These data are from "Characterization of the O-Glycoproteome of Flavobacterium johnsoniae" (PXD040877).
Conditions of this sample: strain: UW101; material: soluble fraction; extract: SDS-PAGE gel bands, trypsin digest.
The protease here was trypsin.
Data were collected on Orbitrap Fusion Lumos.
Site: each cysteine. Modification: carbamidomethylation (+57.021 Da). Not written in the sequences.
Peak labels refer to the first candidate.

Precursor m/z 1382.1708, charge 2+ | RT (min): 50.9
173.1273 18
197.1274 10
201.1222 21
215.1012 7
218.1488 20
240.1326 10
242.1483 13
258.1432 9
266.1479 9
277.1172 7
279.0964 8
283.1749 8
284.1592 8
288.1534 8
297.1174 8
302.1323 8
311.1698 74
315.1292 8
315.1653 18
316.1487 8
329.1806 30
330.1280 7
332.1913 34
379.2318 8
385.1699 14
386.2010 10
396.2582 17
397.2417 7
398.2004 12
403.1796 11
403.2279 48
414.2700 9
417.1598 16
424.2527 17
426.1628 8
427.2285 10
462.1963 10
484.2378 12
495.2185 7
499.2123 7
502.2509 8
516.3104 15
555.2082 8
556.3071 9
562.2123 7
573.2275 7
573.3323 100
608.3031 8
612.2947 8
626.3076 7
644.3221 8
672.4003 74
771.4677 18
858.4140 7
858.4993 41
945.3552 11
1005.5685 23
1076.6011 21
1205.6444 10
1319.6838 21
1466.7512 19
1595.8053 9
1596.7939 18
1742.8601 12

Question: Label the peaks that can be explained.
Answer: 218.1488: y2, 332.1913: y3, 403.2279: y4, 516.3104: y5, 573.3323: y6, 672.4003: y7, 771.4677: y8, 858.4993: y9, 1005.5685: y10, 1076.6011: y11, 1205.6444: y12, 1319.6838: y13, 1466.7512: y14, 1595.8053: y15, 1742.8601: y16, 242.1483: b3, 329.1806: b4, 644.3221: b7, 858.4140: b9, 201.1222: y2-NH3, 315.1653: y3-NH3, 386.2010: y4-NH3, 556.3071: y6-NH3, 311.1698: b4-H2O, 424.2527: b5-H2O, 626.3076: b7-H2O, 215.1012: int(DV), 240.1326: int(GIS-H2O), 258.1432: int(GIS), 277.1172: int(FE), 279.0964: int(DY), 288.1534: int(SIS), 297.1174: int(NEA-H2O), 302.1323: int(SDV), 315.1292: int(NEA), 316.1487: int(ISD), 330.1280: int(DVD), 403.1796: int(SISD), 417.1598: int(SDVD), 426.1628: int(DYF), 462.1963: int(FNEA), 555.2082: int(DYFE)

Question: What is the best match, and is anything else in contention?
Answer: AGISISDVDYFEFNEAFSVVGLANAK
P(correct): 0.99

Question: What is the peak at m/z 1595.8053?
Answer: It is y15 at m/z 1595.8053: the last 15 residues (EFNEAFSVVGLANAK), charge 1+.

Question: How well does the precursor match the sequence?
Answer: The computed m/z is 1382.1792; the error is therefore -6.1 ppm.

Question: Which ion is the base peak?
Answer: Assignment for m/z 573.3323: y6, i.e. the last 6 residues (GLANAK), charge 1+.

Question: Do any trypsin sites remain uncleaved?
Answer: There are none.